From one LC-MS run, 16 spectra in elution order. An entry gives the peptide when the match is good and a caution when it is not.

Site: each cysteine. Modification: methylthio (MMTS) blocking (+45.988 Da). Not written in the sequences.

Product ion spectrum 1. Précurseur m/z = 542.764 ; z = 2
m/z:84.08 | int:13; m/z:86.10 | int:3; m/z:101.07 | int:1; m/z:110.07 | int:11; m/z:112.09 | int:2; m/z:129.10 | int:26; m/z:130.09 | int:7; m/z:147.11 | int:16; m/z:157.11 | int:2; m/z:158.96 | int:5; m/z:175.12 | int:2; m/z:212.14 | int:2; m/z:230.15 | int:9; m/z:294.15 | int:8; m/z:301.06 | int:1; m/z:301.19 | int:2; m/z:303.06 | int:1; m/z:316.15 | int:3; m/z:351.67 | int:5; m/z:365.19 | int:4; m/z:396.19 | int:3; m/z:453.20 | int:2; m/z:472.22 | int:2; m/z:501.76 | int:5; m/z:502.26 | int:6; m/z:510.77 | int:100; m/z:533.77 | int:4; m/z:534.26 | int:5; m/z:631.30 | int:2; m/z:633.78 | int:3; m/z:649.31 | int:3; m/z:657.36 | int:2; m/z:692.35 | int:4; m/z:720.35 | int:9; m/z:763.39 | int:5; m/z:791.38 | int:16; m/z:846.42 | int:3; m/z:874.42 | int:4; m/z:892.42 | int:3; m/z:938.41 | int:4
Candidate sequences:
1. RSGNFSAAM[Oxidation]K | highly likely, 90%
Intensity explained: 79% | Stretches of unproven order: R1-S6
Fragment annotation: 84.08 = imm(K-NH3), 112.09 = imm(R-NH3), 129.10 = y1-H2O, 130.09 = y1-NH3, 147.11 = y1, 230.15 = y2-CH4SO, 294.15 = y2, 301.19 = y3-CH4SO, 316.15 = b6-H2O^2+, 351.67 = b7-H2O^2+, 365.19 = y3, 396.19 = b8^2+, 510.77 = precursor-CH4SO^2+, 631.30 = b6-H2O, 649.31 = b6, 692.35 = a7, 720.35 = b7, 763.39 = a8, 791.38 = b8, 874.42 = b9-CH4SO, 938.41 = b9

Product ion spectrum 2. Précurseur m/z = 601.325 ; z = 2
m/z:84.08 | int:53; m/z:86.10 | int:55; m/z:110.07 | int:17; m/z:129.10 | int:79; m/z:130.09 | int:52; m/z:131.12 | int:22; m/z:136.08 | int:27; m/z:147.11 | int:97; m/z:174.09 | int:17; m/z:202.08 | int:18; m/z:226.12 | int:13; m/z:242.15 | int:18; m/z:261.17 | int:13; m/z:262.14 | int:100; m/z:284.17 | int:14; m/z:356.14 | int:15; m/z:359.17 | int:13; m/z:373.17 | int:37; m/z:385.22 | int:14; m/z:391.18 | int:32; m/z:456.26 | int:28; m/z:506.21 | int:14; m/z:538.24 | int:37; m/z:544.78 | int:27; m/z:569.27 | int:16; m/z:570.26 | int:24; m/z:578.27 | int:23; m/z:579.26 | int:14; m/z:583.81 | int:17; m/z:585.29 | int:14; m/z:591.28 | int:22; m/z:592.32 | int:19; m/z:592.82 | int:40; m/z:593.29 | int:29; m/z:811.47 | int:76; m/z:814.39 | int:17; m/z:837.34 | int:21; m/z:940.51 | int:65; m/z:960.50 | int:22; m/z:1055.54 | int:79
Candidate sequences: unknown

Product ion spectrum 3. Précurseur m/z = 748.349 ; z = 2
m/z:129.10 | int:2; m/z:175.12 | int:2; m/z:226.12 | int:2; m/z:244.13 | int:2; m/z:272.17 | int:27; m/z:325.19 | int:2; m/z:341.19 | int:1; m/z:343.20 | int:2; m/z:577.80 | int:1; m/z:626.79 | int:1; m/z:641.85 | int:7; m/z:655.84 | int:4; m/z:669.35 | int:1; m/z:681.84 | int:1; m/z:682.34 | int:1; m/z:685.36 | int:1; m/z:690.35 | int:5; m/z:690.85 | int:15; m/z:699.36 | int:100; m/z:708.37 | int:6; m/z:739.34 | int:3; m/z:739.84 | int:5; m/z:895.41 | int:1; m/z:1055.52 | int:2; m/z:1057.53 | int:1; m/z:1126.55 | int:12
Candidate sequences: not identified

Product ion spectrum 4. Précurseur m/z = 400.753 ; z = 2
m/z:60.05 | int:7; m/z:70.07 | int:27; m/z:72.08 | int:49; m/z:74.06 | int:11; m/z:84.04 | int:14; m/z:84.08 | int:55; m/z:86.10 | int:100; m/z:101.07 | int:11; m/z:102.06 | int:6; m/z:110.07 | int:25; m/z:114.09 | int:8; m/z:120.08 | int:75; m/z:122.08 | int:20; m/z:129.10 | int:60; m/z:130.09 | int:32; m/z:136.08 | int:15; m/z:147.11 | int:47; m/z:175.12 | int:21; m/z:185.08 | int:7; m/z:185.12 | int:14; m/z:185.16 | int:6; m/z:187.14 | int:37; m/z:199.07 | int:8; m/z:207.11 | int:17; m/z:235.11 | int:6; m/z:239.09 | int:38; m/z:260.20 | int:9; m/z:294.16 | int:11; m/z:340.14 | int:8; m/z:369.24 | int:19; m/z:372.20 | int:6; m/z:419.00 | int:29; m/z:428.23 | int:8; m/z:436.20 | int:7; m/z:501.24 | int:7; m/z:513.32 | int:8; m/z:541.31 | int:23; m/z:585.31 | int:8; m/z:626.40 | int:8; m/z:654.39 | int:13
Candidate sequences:
1. SRSPLLK | less likely, 30%
Fragment annotation: 60.05 = a1, 70.07 = imm(P), 84.08 = imm(K-NH3), 86.10 = imm(L/I), 129.10 = y1-H2O, 130.09 = y1-NH3, 147.11 = y1, 260.20 = y2, 428.23 = b4, 541.31 = b5, 626.40 = a6, 654.39 = b6

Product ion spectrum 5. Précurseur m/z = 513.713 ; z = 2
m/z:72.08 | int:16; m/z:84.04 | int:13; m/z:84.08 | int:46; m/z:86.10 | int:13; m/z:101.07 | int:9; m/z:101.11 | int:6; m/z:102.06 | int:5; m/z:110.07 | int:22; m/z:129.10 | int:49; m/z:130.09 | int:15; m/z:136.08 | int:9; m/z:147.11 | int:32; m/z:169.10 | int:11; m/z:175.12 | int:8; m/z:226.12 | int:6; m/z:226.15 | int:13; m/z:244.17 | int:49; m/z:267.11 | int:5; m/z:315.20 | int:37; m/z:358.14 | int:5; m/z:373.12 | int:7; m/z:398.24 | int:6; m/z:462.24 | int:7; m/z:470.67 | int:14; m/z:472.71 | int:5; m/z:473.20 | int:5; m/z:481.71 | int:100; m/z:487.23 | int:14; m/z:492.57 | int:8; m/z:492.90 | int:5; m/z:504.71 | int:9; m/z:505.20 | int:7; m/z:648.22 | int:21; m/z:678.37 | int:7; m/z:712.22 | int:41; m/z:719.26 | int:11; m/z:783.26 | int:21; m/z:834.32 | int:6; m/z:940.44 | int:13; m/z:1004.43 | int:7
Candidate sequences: unknown

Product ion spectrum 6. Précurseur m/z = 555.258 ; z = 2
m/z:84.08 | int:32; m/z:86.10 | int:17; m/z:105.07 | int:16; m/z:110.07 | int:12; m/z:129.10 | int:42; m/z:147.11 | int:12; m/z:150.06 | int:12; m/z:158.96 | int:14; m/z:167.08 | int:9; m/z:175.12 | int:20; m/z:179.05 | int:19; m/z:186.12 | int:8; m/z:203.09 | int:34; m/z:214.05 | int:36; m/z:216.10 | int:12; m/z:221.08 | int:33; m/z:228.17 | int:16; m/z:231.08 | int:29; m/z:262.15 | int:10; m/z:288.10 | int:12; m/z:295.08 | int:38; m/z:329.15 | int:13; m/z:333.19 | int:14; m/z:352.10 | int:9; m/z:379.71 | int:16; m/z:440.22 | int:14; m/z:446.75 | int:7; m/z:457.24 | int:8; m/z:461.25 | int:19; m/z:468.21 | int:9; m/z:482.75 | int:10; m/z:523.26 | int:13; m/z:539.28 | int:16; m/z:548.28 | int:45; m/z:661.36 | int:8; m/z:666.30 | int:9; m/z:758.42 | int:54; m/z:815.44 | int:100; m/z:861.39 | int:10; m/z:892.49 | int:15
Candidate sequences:
1. M[Oxidation]M[Oxidation]GPLSQASR | almost certain, 99%
Intensity explained: 51% | Stretches of unproven order: none
Fragment annotation: 86.10 = imm(L/I), 175.12 = y1, 216.10 = int. SQ, 231.08 = b2-CH4SO, 262.15 = y2, 288.10 = b3-CH4SO, 295.08 = b2, 333.19 = y3, 352.10 = b3, 379.71 = y7^2+, 461.25 = y4, 523.26 = precursor-CH4SO^2+, 548.28 = y5, 661.36 = y6, 758.42 = y7, 815.44 = y8

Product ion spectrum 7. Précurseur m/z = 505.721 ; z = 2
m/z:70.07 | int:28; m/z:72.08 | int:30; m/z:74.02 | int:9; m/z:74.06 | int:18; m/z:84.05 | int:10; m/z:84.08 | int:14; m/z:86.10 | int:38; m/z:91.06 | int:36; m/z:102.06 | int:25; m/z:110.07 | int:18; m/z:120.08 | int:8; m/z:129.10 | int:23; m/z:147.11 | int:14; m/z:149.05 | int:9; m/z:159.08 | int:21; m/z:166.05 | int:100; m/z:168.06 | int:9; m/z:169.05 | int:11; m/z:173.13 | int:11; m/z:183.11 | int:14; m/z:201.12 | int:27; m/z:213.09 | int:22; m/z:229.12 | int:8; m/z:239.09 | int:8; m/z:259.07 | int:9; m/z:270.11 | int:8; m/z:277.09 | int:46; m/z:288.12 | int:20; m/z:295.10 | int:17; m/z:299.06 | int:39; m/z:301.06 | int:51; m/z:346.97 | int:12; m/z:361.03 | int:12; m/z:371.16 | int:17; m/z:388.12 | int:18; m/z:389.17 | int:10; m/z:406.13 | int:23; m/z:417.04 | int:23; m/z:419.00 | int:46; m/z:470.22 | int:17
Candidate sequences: no confident match

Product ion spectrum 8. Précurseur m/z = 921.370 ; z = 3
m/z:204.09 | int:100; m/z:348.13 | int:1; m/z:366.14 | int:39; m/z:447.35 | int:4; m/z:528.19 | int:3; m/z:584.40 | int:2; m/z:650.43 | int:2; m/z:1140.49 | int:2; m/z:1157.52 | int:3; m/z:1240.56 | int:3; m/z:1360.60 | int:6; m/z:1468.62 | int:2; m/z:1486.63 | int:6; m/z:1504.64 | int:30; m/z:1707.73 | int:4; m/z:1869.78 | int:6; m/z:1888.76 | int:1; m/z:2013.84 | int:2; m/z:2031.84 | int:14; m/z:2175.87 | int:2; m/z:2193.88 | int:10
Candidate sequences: no peptide assigned

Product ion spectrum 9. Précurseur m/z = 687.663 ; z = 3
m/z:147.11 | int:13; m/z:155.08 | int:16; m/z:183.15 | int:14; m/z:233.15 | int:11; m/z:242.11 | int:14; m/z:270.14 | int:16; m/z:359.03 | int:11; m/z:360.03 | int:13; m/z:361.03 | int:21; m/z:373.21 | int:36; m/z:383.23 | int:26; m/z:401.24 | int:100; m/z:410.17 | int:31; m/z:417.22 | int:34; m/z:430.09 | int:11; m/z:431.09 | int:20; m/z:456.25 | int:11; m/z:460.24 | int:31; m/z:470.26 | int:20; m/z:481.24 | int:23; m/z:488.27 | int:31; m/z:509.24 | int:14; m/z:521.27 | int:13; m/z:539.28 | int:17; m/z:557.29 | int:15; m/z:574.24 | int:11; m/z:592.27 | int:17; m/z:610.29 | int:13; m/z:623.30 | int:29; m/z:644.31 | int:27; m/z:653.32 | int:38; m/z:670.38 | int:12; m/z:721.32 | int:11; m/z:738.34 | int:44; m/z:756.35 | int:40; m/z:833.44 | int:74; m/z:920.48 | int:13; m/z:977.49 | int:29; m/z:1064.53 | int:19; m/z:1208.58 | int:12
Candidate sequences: unknown

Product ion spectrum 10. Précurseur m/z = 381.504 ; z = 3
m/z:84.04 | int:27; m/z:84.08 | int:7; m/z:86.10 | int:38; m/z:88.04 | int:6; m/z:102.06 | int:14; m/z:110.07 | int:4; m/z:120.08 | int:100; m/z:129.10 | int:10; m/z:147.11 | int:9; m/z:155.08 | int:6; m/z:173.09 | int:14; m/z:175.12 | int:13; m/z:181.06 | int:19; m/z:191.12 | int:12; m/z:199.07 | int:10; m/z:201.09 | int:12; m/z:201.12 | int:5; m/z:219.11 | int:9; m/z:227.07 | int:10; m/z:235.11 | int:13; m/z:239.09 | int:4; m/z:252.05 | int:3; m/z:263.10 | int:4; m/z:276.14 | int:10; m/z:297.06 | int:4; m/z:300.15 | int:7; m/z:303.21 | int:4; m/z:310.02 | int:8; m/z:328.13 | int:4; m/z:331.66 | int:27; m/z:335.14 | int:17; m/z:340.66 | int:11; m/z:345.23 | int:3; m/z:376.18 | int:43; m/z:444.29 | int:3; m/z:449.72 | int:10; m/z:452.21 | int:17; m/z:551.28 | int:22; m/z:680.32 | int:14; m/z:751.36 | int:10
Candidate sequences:
1. EDFAEVCKR | almost certain, 99%
Intensity explained: 74% | Stretches of unproven order: E1-D2
Fragment annotation: 84.04 = imm(E-H2O), 84.08 = imm(K-NH3), 88.04 = imm(D), 102.06 = a1, 120.08 = imm(F), 173.09 = int. AE-CO, 175.12 = y1, 191.12 = int. FA-CO, 201.09 = int. AE, 219.11 = int. FA, 227.07 = b2-H2O, 235.11 = int. DF-CO, 263.10 = int. DF, 276.14 = y4^2+, 300.15 = y7^3+, 303.21 = y2, 331.66 = y5-H2O^2+, 340.66 = y5^2+, 376.18 = y6^2+, 449.72 = y7^2+, 452.21 = y3, 551.28 = y4, 680.32 = y5, 751.36 = y6

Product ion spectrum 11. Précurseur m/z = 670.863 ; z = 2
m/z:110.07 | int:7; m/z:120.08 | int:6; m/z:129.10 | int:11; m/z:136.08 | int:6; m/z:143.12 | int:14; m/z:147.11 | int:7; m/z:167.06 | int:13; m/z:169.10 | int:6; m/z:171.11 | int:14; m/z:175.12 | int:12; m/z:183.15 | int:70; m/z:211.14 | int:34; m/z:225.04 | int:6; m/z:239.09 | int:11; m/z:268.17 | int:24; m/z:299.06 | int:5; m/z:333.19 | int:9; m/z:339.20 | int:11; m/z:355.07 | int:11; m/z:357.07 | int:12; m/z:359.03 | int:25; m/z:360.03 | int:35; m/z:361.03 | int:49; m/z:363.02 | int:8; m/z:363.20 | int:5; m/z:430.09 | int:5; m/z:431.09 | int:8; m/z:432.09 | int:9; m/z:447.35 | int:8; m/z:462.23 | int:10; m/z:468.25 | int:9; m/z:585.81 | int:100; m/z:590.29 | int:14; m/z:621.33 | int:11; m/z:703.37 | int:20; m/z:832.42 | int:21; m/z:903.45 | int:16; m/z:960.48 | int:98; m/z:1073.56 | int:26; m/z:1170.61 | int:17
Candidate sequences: unassigned

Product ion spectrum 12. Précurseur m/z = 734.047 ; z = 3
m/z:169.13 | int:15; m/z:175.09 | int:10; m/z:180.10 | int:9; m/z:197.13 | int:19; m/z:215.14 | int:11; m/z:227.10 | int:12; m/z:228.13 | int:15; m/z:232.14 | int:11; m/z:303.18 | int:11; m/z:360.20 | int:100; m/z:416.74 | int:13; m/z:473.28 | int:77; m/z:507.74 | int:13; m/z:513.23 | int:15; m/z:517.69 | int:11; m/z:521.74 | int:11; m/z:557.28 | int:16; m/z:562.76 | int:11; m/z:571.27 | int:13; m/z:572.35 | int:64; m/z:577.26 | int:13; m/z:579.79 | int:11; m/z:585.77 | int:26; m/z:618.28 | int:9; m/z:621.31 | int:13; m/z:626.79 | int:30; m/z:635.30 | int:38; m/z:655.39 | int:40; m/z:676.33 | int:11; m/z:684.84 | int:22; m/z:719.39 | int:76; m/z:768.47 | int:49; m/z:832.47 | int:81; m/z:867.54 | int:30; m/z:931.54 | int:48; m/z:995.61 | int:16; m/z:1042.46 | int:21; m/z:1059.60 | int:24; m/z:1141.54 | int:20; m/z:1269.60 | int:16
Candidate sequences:
1. VPEEEKDTNVQVLM[Oxidation]VLGAGR | almost certain, 99%
Intensity explained: 84% | Stretches of unproven order: V1-P2, E3-N9, G19-R20
Fragment annotation: 169.13 = a2, 197.13 = b2, 227.10 = int. PE, 228.13 = int. VQ, 232.14 = y2, 303.18 = y3, 360.20 = y4, 416.74 = y8^2+, 473.28 = y5, 513.23 = b9-NH3^2+, 521.74 = b9^2+, 562.76 = b10-NH3^2+, 571.27 = b10^2+, 572.35 = y6, 626.79 = b11-NH3^2+, 635.30 = b11^2+, 655.39 = y7-CH4SO, 676.33 = b12-NH3^2+, 684.84 = b12^2+, 719.39 = y7, 768.47 = y8-CH4SO, 832.47 = y8, 867.54 = y9-CH4SO, 931.54 = y9, 995.61 = y10-CH4SO, 1059.60 = y10, 1141.54 = b10, 1269.60 = b11

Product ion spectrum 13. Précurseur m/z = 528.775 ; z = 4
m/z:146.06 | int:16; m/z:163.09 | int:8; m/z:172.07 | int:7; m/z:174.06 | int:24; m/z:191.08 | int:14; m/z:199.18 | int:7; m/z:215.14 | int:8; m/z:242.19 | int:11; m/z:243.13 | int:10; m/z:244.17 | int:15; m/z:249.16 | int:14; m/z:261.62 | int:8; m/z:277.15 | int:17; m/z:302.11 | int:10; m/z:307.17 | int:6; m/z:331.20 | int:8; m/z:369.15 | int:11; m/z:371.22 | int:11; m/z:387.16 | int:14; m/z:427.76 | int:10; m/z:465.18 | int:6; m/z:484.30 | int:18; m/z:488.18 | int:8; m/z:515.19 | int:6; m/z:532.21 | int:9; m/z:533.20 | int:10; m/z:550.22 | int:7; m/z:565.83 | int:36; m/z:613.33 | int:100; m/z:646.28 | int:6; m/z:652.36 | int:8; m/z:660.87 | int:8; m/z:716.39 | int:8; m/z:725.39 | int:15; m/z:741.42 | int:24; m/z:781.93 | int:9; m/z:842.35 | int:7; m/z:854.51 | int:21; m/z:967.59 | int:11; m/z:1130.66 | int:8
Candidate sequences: unidentified

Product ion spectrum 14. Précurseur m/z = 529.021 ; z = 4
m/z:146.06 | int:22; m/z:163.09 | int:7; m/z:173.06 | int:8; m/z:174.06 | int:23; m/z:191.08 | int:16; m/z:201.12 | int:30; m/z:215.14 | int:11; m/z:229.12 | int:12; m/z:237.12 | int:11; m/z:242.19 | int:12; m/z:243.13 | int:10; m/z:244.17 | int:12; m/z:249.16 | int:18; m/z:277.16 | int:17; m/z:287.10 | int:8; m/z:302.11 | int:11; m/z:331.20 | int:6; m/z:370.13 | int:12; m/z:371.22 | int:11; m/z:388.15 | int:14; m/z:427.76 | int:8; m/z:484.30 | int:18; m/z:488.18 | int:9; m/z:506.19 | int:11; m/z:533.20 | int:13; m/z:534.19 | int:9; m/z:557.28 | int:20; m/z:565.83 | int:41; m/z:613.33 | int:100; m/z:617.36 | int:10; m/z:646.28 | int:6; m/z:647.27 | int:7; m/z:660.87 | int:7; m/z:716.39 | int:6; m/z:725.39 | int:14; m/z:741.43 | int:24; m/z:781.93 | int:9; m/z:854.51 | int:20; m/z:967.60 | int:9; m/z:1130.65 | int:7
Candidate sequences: unidentified

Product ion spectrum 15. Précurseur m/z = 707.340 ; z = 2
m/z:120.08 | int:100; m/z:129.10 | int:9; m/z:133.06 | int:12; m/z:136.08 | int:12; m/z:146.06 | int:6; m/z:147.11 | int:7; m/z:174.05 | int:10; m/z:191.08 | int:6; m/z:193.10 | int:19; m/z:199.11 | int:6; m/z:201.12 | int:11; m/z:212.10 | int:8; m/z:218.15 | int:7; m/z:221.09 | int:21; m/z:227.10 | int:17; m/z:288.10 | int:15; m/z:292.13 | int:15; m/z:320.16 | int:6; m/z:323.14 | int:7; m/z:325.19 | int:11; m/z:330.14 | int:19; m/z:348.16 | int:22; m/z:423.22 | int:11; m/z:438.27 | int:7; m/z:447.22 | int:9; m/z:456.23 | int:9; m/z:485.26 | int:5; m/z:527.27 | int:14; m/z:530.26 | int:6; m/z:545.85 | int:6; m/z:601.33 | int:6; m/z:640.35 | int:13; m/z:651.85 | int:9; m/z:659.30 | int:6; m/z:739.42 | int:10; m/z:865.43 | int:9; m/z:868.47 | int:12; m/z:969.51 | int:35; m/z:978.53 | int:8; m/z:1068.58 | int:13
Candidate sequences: no confident match

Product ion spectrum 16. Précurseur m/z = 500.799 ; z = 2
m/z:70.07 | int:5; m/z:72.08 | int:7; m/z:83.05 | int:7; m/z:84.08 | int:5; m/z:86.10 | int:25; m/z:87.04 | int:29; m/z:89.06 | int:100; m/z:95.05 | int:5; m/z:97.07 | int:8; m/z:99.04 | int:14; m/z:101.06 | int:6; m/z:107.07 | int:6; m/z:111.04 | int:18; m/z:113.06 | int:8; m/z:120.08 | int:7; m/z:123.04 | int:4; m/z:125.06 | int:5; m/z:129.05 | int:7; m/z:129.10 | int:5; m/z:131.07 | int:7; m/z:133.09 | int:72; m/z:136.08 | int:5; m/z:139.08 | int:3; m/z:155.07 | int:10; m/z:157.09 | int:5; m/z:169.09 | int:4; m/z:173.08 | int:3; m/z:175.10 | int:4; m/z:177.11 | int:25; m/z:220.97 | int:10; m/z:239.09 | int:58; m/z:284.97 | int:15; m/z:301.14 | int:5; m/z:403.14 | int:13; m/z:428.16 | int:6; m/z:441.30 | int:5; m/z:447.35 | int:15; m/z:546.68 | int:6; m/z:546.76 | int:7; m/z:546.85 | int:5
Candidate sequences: none found

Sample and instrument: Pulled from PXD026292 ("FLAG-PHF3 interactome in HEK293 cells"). The sample was prepared from Homo sapiens. The study identifies PHF3 as a reader of the phosphorylated RNA polymerase II C-terminal domain and a regulator of transcription and mRNA stability. This dataset maps the PHF3 interactome: FLAG-tagged PHF3 was transiently expressed in HEK293T cells and immunoprecipitated with anti-FLAG beads, with empty-vector immunoprecipitations as controls, across several independent experiments. Conditions of this sample: strain: HEK293T; material: cells (anti-FLAG immunoprecipitate); time: 48 h after transfection. The enzyme used for digestion was trypsin. Spectra were acquired by HCD fragmentation; the instrument was Q Exactive.